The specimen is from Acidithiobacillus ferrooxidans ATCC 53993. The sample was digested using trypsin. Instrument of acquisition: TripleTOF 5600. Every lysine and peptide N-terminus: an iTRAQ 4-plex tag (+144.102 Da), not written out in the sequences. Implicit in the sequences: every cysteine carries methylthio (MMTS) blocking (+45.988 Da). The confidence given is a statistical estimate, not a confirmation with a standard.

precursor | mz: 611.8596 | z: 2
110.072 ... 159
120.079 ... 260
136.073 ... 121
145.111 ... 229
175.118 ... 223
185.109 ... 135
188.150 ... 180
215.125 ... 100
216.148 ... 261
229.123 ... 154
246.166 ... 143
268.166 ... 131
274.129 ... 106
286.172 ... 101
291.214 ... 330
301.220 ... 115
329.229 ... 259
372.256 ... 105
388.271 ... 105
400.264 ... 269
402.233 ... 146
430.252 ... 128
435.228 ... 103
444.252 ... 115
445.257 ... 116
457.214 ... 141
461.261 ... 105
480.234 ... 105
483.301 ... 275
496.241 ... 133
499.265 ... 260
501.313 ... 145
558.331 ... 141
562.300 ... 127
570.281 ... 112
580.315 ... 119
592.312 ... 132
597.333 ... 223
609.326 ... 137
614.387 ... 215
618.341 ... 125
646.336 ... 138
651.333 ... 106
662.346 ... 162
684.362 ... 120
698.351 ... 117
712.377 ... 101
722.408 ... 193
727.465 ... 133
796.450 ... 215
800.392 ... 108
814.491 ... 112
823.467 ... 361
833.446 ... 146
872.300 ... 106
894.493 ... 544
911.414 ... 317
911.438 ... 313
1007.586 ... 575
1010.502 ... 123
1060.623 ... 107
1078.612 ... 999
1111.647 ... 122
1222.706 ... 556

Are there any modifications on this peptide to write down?
No, nothing to report.

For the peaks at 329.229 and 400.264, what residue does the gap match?
Observed difference: 71.035. Matching residue: alanine (A). Residue mass: 71.037.

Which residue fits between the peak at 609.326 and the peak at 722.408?
The observed gap, 113.082, agrees with the residue mass of leucine or isoleucine (L/I), 113.084.

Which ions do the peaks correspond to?
175.118 y1 +R, 496.241 y4 +SYA, 609.326 y5 +L, 722.408 y6 +L, 823.467 y7 +T, 894.493 y8 +A, 1007.586 y9 +L, 216.148 b1 +A, 329.229 b2 +L, 400.264 b3 +A, 501.313 b4 +T, 614.387 b5 +L, 592.312 y5-NH3, 483.301 b4-H2O, 188.150 a1, 268.166 int. LAT-H2O, 286.172 int. LAT, 136.073 Imm-Y

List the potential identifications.
ALATLLSYAR
Confidence: near certain, 99%
Could also be: none

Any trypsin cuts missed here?
None were missed.

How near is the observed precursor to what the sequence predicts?
Error in ppm: -12.8 (calculated m/z 611.8674).

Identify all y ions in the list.
y1, y4, y5, y6, y7, y8 and y9.

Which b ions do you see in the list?
b1, b2, b3, b4 and b5.